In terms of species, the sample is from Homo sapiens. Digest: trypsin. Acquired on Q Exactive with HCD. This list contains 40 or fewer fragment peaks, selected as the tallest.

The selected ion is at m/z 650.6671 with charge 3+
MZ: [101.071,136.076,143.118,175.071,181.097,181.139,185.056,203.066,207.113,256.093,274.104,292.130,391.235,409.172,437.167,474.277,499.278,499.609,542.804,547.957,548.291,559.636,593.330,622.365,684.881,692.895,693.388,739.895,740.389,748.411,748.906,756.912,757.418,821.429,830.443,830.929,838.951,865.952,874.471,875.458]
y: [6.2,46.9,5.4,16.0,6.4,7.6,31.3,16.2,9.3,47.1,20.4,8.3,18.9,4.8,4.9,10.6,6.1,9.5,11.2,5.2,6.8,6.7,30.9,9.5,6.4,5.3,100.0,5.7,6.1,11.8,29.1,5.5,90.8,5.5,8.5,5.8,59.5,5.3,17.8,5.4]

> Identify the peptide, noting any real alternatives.
- DSAYQSITHYR[Label:13C(6)]PVSASR[Label:13C(6)]	0.99

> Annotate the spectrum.
101.071 imm. Q
136.076 imm. Y
175.071 a2
181.139 y1
185.056 b2-H2O
203.066 b2
256.093 b3-H2O
274.104 b3
292.130 internal YQ
409.172 a4
437.167 b4
474.277 y8++
542.804 y9++
559.636 y14+++
593.330 y10++
622.365 y6
684.881 y12-NH3++
693.388 y12++
748.411 y13-H2O++
748.906 y13-NH3++
757.418 y13++
830.443 y14-NH3++
838.951 y14++
865.952 y15-NH3++
874.471 y15++